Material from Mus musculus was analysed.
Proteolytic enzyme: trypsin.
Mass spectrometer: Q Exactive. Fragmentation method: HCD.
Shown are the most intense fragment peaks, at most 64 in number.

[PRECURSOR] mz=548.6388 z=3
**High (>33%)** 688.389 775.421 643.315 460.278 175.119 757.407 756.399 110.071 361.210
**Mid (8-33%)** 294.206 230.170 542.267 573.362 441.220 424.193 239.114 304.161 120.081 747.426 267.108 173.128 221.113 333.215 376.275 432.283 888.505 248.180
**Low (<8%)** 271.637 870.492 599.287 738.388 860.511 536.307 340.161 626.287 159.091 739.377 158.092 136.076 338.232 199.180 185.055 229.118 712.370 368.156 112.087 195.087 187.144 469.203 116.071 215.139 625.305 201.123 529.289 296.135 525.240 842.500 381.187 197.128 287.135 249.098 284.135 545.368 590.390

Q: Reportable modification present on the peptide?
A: Yes. Mods: a TMT 6/10/11-plex tag on the N-terminus.

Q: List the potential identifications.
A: [TMT6plex]-MVLDSILTTHER
Confidence in the match: secure, 99%

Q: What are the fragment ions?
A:
m/z 175.119: y1
m/z 304.161: y2
m/z 441.220: y3
m/z 221.113: y3++
m/z 542.267: y4
m/z 271.637: y4++
m/z 643.315: y5
m/z 756.399: y6
m/z 361.210: b1
m/z 460.278: b2
m/z 573.362: b3
m/z 688.389: b4
m/z 775.421: b5
m/z 888.505: b6
m/z 158.092: y1-NH3
m/z 287.135: y2-NH3
m/z 424.193: y3-NH3
m/z 525.240: y4-NH3
m/z 625.305: y5-H2O
m/z 626.287: y5-NH3
m/z 738.388: y6-H2O
m/z 739.377: y6-NH3
m/z 757.407: b5-H2O
m/z 870.492: b6-H2O
m/z 333.215: a1
m/z 432.283: a2
m/z 545.368: a3
m/z 747.426: a5
m/z 860.511: a6
m/z 173.128: internal SI-CO
m/z 187.144: internal LT-CO
m/z 197.128: internal LT-H2O
m/z 201.123: internal SI
m/z 215.139: internal LT
m/z 229.118: internal LD
m/z 239.114: internal TH
m/z 249.098: internal HE-H2O
m/z 267.108: internal HE
m/z 340.161: internal TTH
m/z 368.156: internal THE
m/z 469.203: internal TTHE
m/z 110.071: imm H
m/z 112.087: imm R-NH3
m/z 230.170: whole tag

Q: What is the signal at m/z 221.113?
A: The peak at m/z 221.113 is the ion y3++, which here means the last 3 residues (HER), charge 2+.

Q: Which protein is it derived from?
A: Large ribosomal subunit protein mL48 (Mrpl48, E9QPQ8), residues 143 to 154.

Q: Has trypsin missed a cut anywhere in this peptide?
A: Zero.